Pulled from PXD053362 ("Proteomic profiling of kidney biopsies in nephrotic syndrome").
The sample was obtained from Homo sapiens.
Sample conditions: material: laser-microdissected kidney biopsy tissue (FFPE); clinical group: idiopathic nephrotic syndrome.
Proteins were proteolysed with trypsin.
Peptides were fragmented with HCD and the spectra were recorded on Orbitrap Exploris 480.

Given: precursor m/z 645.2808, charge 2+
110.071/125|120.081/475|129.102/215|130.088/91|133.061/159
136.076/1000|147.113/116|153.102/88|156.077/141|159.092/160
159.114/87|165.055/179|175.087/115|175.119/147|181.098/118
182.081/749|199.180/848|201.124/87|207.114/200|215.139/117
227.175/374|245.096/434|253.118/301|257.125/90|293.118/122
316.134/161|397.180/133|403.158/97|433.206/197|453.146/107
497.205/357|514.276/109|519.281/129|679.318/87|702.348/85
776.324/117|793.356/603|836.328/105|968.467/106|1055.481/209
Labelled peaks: 136.076 -> imm(Y) | 182.081 -> y1 | 199.180 -> a2 | 227.175 -> b2 | 245.096 -> internal PM[+15.9949] | 253.118 -> y2 | 316.134 -> internal PM[+15.9949]A | 433.206 -> y4-64 | 453.146 -> internal YEC[+57.0215] | 497.205 -> y4 | 519.281 -> b4 | 679.318 -> b5 | 776.324 -> b6-17 | 793.356 -> b6 | 836.328 -> y7-64
Proposed peptides:
1) LLYEC[+57.0215]NPM[+15.9949]AY 80%
2) LLYEC[+57.0215]NP[+15.9949]MAY 20%
Protein's organism: Homo sapiens